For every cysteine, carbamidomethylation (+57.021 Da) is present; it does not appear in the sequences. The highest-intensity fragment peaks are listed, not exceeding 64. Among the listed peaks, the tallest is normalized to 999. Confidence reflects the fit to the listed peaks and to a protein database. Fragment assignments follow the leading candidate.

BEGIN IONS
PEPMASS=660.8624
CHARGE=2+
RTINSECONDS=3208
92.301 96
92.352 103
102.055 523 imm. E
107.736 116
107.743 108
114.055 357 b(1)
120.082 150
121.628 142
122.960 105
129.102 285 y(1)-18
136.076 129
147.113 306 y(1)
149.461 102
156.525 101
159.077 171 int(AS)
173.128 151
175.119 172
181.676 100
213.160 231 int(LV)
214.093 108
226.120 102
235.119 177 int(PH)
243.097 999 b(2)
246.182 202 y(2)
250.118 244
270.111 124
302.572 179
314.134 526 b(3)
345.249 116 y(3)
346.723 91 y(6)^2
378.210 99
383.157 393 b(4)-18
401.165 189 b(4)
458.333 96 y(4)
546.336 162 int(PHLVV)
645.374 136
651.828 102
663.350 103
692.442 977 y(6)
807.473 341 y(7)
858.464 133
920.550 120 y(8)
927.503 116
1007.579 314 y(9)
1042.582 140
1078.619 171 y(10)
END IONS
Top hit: (+42.01)-AEASIDPHLVVK (99%)
Modifications: acetylation on the N-terminus
Elemental formula: C59H97N15O19
Calculated monoisotopic mass: 1319.7085 Da
Intensity explained: 68%
Cleavages seen: 10 of 11
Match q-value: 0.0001
Organism: Aspergillus brasiliensis
Measured neutral mass: 1319.710 Da
Order not fixed by the main ion series: P7-H8

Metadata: The sample was taken from Aspergillus brasiliensis CBS 101740. Conditions of this sample: strain: CBS 101740; material: conidia; treatment: pulsed light; dose: 1.24 J/cm2. Protein digestion was performed with trypsin. MS used: Q Exactive HF.